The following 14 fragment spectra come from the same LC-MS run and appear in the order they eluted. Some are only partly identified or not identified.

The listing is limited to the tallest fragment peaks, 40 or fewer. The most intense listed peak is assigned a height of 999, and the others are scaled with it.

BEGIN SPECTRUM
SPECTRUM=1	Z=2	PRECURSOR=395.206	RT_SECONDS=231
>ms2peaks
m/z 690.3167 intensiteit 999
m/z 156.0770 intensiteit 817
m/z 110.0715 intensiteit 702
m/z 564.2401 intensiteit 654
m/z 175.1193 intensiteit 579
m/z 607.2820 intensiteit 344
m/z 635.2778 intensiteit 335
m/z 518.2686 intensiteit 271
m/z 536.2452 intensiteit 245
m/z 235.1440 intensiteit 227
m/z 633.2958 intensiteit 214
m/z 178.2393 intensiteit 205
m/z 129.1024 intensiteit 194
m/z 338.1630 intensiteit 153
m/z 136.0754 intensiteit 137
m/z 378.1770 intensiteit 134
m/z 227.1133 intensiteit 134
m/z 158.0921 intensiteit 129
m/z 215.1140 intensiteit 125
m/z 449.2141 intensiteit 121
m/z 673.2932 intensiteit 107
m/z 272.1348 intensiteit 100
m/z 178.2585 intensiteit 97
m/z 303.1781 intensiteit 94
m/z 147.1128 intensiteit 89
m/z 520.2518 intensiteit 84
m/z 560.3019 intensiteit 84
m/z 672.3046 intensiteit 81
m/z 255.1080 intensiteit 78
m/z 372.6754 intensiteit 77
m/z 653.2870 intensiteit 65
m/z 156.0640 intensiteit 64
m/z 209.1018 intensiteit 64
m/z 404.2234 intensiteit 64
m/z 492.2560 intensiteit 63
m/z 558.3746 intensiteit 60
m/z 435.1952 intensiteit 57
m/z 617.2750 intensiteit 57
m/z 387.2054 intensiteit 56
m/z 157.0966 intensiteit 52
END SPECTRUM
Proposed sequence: no confident match
Neutral mass: 788.397 Da
Seems to contain ions of: VGDNTGAR, charge 2, m/z 395.20; its peaks: b2 = 157.0966, y1 = 175.1193, y3 = 303.1781, y4 = 404.2234, y5 = 518.2686, y6 = 633.2958, y7 = 690.3167

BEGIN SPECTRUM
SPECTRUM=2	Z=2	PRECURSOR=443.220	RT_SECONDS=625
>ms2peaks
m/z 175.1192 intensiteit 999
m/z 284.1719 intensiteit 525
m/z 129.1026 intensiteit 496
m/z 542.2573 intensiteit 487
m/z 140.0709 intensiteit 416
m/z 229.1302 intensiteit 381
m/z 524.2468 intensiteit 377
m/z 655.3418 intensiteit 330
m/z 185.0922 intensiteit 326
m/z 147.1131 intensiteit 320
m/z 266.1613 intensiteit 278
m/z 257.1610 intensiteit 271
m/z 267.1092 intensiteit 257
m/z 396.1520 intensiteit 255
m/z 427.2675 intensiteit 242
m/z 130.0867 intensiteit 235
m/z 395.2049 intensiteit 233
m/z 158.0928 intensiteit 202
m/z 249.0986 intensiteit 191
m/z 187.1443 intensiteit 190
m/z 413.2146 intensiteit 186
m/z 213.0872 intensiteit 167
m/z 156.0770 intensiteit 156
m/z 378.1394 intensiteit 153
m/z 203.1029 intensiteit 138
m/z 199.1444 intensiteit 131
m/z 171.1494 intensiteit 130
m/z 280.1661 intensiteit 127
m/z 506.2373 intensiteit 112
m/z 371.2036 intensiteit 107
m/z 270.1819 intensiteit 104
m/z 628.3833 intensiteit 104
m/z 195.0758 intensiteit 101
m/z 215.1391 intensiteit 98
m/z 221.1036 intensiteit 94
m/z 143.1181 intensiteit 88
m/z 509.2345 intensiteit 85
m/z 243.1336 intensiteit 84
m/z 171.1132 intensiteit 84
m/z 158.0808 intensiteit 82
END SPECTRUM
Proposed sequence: ETLEEHK
Chance of being right: 95%
Mods: none; Theoretical neutral mass: 884.4240 Da; Neutral mass: 884.425 Da
Fragment ions: y1 = 147.1131, y2 = 284.1719, y3 = 413.2146, y4 = 542.2573, y5 = 655.3418, y1-H2O = 129.1026, y1-NH3 = 130.0867, y2-H2O = 266.1613, y3-H2O = 395.2049, y4-H2O = 524.2468, b2-H2O = 213.0872, a2 = 203.1029, internal EEH-H2O = 378.1394, internal EEH = 396.1520, internal LEEH = 509.2345

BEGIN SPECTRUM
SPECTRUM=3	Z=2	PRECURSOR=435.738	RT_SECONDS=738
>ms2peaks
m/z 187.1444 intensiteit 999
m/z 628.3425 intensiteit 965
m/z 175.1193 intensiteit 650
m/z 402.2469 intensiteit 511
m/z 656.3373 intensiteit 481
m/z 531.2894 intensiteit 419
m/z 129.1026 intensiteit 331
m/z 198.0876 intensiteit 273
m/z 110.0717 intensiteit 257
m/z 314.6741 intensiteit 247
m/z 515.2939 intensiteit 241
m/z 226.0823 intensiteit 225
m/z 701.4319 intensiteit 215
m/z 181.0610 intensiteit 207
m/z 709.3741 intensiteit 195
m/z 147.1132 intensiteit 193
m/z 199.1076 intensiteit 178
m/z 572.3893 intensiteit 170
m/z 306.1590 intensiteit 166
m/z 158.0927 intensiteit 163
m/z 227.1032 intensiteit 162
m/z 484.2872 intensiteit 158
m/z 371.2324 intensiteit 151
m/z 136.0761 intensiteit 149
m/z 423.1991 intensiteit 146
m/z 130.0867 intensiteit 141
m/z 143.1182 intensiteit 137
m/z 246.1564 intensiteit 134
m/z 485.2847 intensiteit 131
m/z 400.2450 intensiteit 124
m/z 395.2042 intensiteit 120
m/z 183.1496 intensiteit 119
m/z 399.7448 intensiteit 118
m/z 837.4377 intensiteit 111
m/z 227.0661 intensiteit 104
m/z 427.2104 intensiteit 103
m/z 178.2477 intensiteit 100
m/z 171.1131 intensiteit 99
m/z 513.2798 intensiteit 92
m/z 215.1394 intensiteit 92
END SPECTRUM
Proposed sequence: TLGDLHSK
Chance of being right: 50%
Neutral mass: 869.461 Da
Fragment ions: y1 = 147.1132, y4 = 484.2872, y6 = 656.3373, b2 = 215.1394, y1-H2O = 129.1026, y1-NH3 = 130.0867, a2 = 187.1444, internal GDLH = 423.1991, imm H = 110.0717

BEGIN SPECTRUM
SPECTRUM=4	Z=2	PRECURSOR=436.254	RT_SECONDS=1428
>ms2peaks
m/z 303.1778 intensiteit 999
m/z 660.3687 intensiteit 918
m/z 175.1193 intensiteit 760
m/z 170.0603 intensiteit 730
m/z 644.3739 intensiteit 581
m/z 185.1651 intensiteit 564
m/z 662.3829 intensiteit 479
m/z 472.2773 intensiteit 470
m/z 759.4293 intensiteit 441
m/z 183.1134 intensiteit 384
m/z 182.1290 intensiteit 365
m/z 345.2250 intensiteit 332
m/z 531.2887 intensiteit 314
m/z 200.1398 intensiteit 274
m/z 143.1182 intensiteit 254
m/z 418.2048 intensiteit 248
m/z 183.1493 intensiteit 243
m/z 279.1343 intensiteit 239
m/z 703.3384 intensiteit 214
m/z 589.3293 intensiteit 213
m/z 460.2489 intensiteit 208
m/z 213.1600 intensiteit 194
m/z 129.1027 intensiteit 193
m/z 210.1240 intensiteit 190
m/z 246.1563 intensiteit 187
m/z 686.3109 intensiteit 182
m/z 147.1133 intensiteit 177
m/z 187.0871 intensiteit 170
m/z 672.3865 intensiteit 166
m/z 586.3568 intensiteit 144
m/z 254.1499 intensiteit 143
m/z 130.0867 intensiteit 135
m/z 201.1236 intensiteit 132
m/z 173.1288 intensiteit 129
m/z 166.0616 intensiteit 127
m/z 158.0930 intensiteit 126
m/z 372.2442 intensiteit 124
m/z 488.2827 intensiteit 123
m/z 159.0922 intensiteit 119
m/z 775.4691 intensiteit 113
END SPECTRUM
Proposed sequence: QVLLDQR
Chance of being right: 90%
Mods: none; Theoretical neutral mass: 870.4923 Da; Neutral mass: 870.493 Da
Fragment ions: y1 = 175.1193, y2 = 303.1778, y3 = 418.2048, y4 = 531.2887, y5 = 644.3739, y1-NH3 = 158.0930, b2-H2O = 210.1240, a2 = 200.1398

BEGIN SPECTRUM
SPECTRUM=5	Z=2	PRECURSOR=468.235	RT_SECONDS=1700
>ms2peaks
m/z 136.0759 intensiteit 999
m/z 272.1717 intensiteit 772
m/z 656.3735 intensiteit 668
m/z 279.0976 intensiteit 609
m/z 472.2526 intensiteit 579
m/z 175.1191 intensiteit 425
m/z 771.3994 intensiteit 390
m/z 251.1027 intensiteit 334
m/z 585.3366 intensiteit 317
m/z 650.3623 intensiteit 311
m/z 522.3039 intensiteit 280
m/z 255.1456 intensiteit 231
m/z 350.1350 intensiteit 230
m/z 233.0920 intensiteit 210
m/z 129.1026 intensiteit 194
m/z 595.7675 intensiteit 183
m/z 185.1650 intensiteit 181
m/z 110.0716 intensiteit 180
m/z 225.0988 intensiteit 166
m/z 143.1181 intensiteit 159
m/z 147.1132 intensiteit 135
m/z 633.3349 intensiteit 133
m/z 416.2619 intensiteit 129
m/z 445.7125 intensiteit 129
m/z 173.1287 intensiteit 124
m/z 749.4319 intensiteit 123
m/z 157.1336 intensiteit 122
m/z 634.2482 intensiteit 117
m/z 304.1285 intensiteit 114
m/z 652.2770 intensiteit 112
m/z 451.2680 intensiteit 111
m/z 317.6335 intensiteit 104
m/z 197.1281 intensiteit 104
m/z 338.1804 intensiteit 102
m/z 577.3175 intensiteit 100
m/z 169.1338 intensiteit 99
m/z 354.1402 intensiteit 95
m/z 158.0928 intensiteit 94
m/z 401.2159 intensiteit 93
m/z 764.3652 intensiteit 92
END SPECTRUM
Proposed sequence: none found
Neutral mass: 934.455 Da
Seems to contain ions of: YDALAEPR, charge 2, m/z 467.74; its peaks: y1 = 175.1191, y2 = 272.1717, b2 = 279.0976, b3 = 350.1350, y3 = 401.2159, y4 = 472.2526, y5 = 585.3366, y6 = 656.3735, y7 = 771.3994

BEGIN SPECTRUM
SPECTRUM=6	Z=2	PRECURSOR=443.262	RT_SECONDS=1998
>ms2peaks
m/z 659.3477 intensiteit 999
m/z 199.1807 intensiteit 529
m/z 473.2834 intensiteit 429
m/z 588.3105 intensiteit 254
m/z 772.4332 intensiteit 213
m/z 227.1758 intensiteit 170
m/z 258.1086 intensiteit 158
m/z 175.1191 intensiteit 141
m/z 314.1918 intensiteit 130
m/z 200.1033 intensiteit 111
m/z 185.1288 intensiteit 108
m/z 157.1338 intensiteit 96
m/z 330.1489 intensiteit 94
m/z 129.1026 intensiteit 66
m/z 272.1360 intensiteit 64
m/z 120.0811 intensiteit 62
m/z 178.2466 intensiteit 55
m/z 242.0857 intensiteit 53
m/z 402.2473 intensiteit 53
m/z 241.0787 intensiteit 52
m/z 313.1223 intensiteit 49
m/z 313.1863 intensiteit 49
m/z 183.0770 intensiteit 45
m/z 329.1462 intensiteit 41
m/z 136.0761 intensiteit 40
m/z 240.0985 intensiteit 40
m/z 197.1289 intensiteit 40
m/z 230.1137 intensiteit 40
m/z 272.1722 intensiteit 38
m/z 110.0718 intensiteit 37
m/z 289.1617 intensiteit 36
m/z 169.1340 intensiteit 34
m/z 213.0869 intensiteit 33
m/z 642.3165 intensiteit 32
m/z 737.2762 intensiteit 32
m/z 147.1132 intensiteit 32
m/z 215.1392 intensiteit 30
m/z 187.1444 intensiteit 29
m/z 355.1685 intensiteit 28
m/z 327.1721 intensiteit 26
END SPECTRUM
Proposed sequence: LLEQLNR
Chance of being right: 65%
Lower-ranked matches: LLQENIR (20%)
Neutral mass: 884.509 Da
Fragment ions under the best match: y1 = 175.1191, y2 = 289.1617, y3 = 402.2473, y5 = 659.3477, y6 = 772.4332, b2 = 227.1758, y2-NH3 = 272.1360, y5-NH3 = 642.3165, a2 = 199.1807, internal EQ-CO = 230.1137, internal EQ-H2O = 240.0985, internal EQ = 258.1086

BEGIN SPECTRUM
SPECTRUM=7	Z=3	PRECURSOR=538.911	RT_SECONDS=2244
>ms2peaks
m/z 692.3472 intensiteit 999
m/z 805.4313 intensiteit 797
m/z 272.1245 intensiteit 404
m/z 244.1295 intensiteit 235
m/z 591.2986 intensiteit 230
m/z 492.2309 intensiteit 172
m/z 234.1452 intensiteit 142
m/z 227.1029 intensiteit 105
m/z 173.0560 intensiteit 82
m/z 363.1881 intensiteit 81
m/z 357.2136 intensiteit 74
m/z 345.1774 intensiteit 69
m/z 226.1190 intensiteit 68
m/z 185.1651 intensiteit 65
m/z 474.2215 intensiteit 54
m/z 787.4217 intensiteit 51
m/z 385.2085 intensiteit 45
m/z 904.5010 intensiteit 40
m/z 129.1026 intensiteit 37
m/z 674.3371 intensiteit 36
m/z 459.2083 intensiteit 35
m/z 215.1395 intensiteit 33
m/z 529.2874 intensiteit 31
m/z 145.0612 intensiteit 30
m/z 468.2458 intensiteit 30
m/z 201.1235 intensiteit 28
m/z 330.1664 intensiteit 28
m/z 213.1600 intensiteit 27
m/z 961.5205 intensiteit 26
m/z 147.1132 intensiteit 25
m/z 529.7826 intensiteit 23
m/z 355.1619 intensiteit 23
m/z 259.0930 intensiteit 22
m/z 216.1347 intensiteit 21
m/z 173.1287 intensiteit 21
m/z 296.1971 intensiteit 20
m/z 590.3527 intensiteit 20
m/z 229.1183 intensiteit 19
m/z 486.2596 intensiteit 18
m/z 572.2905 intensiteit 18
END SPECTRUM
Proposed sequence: DNHEEEC(+57.02)VINVTR
Chance of being right: 45%
Neutral mass: 1613.711 Da
Fragment ions: nothing assigned

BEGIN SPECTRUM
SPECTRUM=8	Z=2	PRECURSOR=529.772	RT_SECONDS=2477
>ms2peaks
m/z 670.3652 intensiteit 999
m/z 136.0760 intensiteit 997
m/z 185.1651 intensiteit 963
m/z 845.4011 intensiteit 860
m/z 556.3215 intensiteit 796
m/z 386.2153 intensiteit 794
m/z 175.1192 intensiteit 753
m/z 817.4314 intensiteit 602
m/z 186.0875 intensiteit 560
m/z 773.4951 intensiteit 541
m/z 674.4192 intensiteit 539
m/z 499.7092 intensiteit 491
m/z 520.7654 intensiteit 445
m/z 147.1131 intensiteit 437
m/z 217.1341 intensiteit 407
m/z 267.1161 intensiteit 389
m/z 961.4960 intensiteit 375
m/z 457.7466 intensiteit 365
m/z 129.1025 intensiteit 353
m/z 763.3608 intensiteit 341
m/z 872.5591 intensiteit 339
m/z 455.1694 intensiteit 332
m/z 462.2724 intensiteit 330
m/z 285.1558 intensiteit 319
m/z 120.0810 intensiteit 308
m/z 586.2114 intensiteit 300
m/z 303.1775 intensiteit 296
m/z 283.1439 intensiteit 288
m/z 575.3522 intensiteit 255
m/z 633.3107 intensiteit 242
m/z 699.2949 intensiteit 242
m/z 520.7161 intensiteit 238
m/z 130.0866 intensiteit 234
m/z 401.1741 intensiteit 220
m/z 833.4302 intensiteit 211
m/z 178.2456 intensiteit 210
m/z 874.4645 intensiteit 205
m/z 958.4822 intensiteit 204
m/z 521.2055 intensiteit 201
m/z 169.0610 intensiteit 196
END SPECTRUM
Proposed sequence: QPSLDELEK
Chance of being right: 70%
Neutral mass: 1057.529 Da
Fragment ions: y1 = 147.1131, y5 = 633.3107, y7 = 833.4302, y1-H2O = 129.1025, y1-NH3 = 130.0866, a3 = 285.1558, parent-H2O++ = 520.7654

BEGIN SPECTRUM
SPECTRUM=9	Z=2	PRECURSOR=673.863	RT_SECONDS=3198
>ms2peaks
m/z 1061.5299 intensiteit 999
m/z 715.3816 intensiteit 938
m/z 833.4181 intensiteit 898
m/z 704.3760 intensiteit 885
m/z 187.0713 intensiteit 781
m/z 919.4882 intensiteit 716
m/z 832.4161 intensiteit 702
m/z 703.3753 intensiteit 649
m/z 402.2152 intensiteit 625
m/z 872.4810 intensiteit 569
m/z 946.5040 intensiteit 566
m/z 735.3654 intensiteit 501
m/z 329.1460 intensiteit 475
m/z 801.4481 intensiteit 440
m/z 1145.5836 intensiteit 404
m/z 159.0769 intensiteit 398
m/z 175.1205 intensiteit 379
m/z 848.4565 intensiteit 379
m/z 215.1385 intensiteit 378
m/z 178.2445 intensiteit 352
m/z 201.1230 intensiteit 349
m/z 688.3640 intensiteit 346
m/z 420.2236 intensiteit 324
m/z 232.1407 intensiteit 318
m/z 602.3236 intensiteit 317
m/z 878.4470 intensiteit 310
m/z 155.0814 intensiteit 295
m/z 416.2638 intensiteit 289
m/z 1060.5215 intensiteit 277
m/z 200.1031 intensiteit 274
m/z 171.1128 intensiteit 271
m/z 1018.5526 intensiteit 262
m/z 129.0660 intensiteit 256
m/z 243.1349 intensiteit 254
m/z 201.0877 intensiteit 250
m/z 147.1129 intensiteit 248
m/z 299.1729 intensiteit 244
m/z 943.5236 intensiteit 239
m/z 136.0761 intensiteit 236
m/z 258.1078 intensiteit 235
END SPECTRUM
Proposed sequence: AVQGLYPPGSVMK
Chance of being right: 75%
Neutral mass: 1345.711 Da
Fragment ions: y1 = 147.1129, y7 = 715.3816, y8 = 878.4470, b2 = 171.1128, b3 = 299.1729, imm Y = 136.0761
Probably co-isolated: GEVDLETADQLR, charge 2, m/z 673.34; its peaks: y1 = 175.1205, b2 = 187.0713, y3 = 416.2638, y5 = 602.3236, y6 = 703.3753, y7 = 832.4161, y9 = 1060.5215

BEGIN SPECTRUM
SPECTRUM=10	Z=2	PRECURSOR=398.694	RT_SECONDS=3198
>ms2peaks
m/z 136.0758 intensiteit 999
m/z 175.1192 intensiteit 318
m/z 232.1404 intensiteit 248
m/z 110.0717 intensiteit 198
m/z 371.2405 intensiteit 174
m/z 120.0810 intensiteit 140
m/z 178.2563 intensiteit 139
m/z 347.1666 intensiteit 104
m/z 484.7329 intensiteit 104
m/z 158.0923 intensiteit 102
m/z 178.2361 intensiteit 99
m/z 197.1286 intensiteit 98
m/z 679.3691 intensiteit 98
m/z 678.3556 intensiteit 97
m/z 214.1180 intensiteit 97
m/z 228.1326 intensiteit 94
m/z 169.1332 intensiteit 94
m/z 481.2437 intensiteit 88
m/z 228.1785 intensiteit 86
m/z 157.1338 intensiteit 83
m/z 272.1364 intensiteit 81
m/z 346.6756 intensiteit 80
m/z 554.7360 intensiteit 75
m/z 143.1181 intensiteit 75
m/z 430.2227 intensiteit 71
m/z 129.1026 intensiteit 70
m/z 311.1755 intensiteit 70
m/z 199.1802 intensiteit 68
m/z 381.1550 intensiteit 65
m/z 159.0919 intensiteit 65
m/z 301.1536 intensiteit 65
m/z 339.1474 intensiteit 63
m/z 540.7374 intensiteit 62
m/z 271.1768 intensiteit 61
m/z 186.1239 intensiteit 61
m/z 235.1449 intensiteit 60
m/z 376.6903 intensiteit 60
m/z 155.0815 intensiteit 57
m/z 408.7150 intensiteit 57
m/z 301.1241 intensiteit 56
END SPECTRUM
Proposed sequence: none found
Neutral mass: 795.373 Da

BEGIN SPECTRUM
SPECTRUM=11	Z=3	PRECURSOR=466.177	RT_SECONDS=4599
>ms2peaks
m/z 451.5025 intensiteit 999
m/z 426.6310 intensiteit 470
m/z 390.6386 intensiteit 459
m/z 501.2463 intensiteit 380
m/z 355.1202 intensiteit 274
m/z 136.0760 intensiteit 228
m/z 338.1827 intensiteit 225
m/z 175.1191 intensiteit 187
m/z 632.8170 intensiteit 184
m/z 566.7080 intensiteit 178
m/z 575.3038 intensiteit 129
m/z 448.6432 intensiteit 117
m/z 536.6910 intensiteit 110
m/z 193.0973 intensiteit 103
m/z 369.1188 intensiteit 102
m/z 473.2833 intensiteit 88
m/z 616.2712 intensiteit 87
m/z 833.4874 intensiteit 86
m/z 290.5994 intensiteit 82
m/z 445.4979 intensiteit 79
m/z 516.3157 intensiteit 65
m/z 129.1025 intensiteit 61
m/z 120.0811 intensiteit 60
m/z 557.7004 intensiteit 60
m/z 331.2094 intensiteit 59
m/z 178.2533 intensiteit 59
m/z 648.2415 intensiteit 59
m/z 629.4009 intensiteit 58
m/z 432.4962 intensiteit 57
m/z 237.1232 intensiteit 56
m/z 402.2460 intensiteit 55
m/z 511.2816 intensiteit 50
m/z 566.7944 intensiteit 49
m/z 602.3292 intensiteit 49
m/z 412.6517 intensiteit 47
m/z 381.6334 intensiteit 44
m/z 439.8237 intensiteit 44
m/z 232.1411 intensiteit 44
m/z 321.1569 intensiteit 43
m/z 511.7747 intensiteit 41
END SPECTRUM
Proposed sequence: not identified
Neutral mass: 1395.509 Da

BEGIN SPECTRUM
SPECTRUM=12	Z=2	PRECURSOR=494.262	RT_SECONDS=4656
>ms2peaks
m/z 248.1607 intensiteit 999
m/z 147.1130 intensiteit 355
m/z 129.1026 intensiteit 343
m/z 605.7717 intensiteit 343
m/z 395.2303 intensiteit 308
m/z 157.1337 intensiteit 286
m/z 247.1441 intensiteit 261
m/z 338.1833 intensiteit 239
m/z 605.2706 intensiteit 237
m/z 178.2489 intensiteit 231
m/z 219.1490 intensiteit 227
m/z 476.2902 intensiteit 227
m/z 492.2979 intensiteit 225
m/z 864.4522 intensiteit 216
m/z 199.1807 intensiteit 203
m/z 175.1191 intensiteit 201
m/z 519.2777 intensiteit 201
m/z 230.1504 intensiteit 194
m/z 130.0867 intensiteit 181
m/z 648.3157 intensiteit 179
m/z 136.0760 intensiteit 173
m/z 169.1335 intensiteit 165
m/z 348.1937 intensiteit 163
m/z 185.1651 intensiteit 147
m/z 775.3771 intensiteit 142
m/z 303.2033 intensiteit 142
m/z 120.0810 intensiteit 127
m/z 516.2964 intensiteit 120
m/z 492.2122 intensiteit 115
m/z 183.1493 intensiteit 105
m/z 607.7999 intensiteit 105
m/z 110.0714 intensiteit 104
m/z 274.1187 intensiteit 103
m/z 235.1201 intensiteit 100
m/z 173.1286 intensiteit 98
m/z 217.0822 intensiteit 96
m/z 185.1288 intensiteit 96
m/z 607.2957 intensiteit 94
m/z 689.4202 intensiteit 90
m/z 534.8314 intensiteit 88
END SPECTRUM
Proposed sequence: no reliable match
Neutral mass: 986.509 Da

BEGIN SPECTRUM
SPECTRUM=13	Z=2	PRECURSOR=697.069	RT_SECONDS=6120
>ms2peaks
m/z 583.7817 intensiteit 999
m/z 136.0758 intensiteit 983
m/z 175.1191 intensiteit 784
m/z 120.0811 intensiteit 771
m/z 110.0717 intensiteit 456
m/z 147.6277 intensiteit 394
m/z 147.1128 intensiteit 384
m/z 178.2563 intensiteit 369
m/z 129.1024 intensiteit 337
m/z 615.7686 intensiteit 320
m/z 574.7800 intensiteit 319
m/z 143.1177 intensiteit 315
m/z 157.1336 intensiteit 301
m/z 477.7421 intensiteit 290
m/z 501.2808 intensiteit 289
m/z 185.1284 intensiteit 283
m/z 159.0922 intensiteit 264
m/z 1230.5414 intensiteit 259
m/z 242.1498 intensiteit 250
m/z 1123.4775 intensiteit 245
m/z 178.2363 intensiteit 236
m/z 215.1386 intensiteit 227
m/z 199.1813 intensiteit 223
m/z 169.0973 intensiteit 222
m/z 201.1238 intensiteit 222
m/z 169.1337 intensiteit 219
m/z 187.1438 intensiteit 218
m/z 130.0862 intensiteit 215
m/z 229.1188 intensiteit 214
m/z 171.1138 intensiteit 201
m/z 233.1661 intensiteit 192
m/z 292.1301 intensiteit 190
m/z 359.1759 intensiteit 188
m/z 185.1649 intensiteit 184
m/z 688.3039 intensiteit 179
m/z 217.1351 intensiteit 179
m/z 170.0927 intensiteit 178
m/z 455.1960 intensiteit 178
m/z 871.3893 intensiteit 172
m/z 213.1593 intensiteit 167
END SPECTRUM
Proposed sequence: no reliable match
Neutral mass: 1392.123 Da

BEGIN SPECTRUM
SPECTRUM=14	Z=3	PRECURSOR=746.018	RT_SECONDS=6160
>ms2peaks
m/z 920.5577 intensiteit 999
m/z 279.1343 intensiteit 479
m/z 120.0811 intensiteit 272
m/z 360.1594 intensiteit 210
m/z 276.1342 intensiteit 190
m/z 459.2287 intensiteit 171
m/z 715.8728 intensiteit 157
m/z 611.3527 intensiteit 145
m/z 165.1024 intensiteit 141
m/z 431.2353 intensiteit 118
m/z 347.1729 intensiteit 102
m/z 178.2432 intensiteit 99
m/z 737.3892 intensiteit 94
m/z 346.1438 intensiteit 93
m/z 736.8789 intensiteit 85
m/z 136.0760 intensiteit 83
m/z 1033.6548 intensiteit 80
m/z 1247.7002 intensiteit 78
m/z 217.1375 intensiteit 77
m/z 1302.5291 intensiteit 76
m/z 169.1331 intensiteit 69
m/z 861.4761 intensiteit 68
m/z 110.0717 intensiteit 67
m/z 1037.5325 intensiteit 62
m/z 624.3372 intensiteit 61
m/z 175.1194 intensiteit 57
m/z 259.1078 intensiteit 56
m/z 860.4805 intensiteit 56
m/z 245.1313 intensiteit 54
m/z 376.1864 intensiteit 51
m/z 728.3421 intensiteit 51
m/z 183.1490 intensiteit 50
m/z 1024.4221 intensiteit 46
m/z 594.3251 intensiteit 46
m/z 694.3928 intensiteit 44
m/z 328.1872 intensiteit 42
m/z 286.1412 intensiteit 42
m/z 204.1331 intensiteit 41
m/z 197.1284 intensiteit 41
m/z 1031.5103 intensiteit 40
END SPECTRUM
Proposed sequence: no peptide assigned
Neutral mass: 2235.032 Da

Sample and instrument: The sample material stems from Moorella thermoacetica ATCC 39073. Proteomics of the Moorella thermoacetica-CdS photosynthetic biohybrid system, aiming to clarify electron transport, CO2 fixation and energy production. Experimental condition: strain: ATCC 39073. The proteins underwent trypsin digestion. Run on Orbitrap Fusion Lumos, fragmented with HCD.